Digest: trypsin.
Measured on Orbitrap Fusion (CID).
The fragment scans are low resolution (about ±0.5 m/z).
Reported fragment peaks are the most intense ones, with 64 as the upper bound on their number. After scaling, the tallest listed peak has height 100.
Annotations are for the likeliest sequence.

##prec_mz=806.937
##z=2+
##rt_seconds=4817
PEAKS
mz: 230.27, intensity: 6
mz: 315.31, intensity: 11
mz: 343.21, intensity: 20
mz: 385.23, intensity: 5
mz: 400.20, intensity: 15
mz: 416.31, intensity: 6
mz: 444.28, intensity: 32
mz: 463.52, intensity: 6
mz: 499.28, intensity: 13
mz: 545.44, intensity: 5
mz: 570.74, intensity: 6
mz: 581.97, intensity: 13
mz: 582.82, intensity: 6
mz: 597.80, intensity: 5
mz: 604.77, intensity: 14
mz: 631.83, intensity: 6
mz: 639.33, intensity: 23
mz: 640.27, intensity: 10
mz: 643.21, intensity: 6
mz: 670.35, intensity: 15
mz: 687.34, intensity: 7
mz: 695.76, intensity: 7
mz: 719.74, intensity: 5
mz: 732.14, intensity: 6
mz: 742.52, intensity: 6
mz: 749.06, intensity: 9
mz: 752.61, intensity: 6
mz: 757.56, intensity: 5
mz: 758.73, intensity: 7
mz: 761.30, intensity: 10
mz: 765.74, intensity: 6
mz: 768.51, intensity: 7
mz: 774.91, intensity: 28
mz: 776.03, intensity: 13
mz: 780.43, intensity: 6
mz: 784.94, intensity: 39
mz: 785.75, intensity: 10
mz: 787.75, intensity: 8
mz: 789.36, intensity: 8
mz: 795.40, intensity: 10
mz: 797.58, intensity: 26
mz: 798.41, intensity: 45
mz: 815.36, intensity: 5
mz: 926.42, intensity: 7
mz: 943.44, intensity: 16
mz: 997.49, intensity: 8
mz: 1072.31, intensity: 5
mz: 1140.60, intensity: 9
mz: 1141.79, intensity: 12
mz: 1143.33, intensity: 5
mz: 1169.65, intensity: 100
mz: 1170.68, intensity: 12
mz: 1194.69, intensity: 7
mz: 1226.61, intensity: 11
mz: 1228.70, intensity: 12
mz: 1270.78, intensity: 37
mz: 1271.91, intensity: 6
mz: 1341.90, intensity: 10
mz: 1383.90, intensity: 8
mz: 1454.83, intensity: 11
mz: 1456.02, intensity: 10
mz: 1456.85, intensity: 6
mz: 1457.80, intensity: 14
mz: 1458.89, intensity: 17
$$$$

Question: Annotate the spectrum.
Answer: 385.23 = y3 +LPR, 545.44 = y4 +C[Carbamidomethyl], 687.34 = y6 +AA, 815.36 = y7 +Q, 943.44 = y8 +Q, 1169.65 = y10 +PE, 1270.78 = y11 +T, 343.21 = b1 +[TMT6plex]-L, 444.28 = b2 +T, 670.35 = b4 +PE, 997.49 = b7 +QQA, 1228.70 = b9 +AC[Carbamidomethyl], 780.43 = b5-H2O, 315.31 = a1, 416.31 = a2, 1170.68 = y10 M+1, 1271.91 = y11 M+1

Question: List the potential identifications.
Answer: [TMT6plex]-LTPEQQAAC[Carbamidomethyl]LPR [0.99]

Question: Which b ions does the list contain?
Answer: b1, b2, b4, b7 and b9.

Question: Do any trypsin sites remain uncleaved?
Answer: The peptide contains none.